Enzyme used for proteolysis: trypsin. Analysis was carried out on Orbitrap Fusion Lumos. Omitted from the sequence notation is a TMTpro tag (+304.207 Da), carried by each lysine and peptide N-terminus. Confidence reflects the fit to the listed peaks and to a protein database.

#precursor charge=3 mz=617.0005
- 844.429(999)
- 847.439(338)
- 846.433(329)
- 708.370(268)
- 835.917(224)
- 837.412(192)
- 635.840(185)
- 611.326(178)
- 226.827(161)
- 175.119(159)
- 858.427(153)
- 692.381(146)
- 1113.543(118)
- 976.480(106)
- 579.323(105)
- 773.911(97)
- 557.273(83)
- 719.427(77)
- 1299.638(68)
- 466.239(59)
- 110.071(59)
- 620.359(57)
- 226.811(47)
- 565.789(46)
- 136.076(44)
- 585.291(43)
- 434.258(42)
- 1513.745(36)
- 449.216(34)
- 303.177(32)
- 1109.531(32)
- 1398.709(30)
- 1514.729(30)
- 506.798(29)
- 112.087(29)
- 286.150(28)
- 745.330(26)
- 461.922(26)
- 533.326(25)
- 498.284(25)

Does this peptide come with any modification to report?
No modifications to list.

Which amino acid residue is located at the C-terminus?
R (arginine).

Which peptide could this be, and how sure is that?
EVSVHREEIYQR, probability 99%

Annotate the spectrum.
175.119 [y(1)], 303.177 [y(2)], 466.239 [y(3)], 579.323 [y(4)], 708.370 [y(5)], 837.412 [y(6)], 565.789 [y(8)^2], 434.258 [b(1)], 533.326 [b(2)], 620.359 [b(3)], 719.427 [b(4)], 506.798 [b(6)^2], 635.840 [b(8)^2], 692.381 [b(9)^2], 773.911 [b(10)^2], 286.150 [y(2)-NH3], 449.216 [y(3)-NH3], 976.480 [y(7)-NH3], 1113.543 [y(8)-NH3], 557.273 [y(8)-NH3^2], 1299.638 [y(10)-NH3], 1398.709 [y(11)-NH3], 498.284 [b(6)-NH3^2], 611.326 [parent-NH3^3], 110.071 [imm. H], 112.087 [imm. R-NH3], 136.076 [imm. Y]

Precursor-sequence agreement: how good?
Against the calculated m/z of 617.0011, the error is -1.0 ppm.

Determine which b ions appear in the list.
b1, b2, b3, b4, b6, b8, b9 and b10.

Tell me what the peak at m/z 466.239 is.
The signal at m/z 466.239 is annotated y(3): the last 3 residues (YQR), charge 1+.